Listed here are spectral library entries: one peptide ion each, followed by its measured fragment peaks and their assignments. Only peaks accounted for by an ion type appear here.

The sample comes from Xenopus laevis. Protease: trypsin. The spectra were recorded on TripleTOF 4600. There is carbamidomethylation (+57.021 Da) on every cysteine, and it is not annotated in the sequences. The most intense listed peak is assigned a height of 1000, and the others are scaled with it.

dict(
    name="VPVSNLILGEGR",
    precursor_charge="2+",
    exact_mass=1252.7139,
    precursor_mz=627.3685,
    ions=[(232.141, 107, "y2"), (418.206, 208, "y4"), (531.287, 259, "y5"), (569.327, 85, "y11-17^2"), (610.344, 112, "b6"), (644.379, 505, "y6"), (757.471, 281, "y7"), (836.529, 45, "b8"), (871.498, 359, "y8"), (941.512, 90, "y9-17"), (958.544, 1000, "y9"), (1057.609, 545, "y10"), (1154.675, 45, "y11"), (1253.730, 882, "p")]
)
P(correct): 0.99

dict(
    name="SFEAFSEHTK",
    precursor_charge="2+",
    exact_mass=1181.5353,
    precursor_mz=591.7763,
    ions=[(207.111, 1000, "a2"), (217.100, 128, "b2-18"), (235.108, 480, "b2"), (239.114, 154, "internal HT"), (248.156, 120, "y2"), (364.151, 162, "b3"), (385.216, 162, "y3"), (583.282, 231, "y5-18"), (601.300, 863, "y5"), (748.367, 496, "y6"), (801.387, 249, "y7-18"), (819.406, 744, "y7"), (948.448, 830, "y8")]
)
P(correct): 0.99

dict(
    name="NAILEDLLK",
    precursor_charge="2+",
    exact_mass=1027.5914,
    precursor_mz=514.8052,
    ions=[(227.175, 33, "internal IL"), (243.137, 40, "internal LE"), (260.193, 60, "y2"), (282.142, 46, "b3-17"), (299.173, 267, "b3"), (342.202, 46, "internal DLL"), (358.163, 245, "internal LED"), (373.278, 99, "y3"), (471.251, 152, "internal ILED"), (488.309, 119, "y4"), (599.349, 86, "y5-18"), (617.353, 278, "y5"), (730.442, 1000, "y6"), (826.481, 15, "y7-17"), (843.526, 629, "y7"), (914.569, 93, "y8"), (1028.598, 95, "p")]
)
P(correct): 0.99

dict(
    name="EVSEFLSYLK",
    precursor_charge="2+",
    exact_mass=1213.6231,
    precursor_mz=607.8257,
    ions=[(201.120, 439, "a2"), (211.105, 115, "b2-18"), (229.115, 87, "b2"), (233.166, 37, "internal FL-28"), (260.194, 121, "y2"), (261.164, 51, "internal FL"), (277.122, 26, "internal EF"), (298.141, 78, "b3-18"), (423.264, 144, "y3"), (427.185, 160, "b4-18"), (477.241, 35, "internal SEFL"), (492.276, 29, "y4-18"), (510.294, 536, "y4"), (574.253, 118, "b5-18"), (605.356, 20, "y5-18"), (623.382, 404, "y5"), (687.346, 45, "b6-18"), (770.454, 657, "y6"), (881.491, 69, "y7-18"), (899.503, 175, "y7"), (968.520, 45, "y8-18"), (986.533, 1000, "y8"), (1085.606, 26, "y9")]
)
P(correct): 0.99